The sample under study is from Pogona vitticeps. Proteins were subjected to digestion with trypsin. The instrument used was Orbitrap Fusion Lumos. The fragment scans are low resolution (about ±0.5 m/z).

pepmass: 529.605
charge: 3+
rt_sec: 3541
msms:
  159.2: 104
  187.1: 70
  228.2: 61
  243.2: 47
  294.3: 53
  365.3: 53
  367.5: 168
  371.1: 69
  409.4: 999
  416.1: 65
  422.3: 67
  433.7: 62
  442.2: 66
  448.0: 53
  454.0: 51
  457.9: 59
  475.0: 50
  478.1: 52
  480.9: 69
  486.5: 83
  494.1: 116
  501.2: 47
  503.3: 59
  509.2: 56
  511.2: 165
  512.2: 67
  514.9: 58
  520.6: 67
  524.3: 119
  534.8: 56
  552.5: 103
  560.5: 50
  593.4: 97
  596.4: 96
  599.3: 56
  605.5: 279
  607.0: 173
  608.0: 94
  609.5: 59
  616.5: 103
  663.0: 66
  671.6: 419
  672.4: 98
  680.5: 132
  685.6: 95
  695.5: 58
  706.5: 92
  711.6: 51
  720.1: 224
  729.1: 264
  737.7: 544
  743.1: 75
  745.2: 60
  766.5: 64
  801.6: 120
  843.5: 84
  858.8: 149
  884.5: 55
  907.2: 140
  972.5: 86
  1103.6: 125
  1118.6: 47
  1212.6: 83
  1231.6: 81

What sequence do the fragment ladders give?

Precursor: m/z 529.605; charge: 3+; neutral mass: 1585.793 Da.

y series from the C-terminal end, starting value H2O + H+ (19.018):
y2 294.3: +275.3 = a gap that could be C(+57.02) + D, or F + K/Q, or K/Q + M(+15.99)
y3 365.3: +71.0 = A
y4 494.1: +128.8 = E
y5 593.4: +99.3 = V
y6 706.5: +113.1 = L/I
y7 843.5: +137.0 = H
y8 972.5: +129.0 = E
y9 1103.6: +131.1 = M
y10 1231.6: +128.0 = K/Q
How far from the last y ion to MH+? 355.2 = a gap that this step does not resolve

Putting the steps together: [355.2 Da](K/Q)MEHLVEA[275.3 Da]. This is not a full sequence. Each L may be isoleucine.

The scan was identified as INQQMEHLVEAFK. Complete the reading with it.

INQ weighs 355.186, for the gap of 355.2.
FK weighs 275.163, for the gap of 275.3.
Calculated mass 1585.792 Da; observed 1585.793 Da.

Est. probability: 0.99
Peak labels:
294.3	y_2+
365.3	y_3+
494.1	y_4+
593.4	y_5+
706.5	y_6+
843.5	y_7+
422.3	y_7++
972.5	y_8+
1103.6	y_9+
552.5	y_9++
1231.6	y_10+
616.5	y_10++
680.5	y_11++
737.7	y_12++
228.2	b_2+
671.6	y_11-H2O++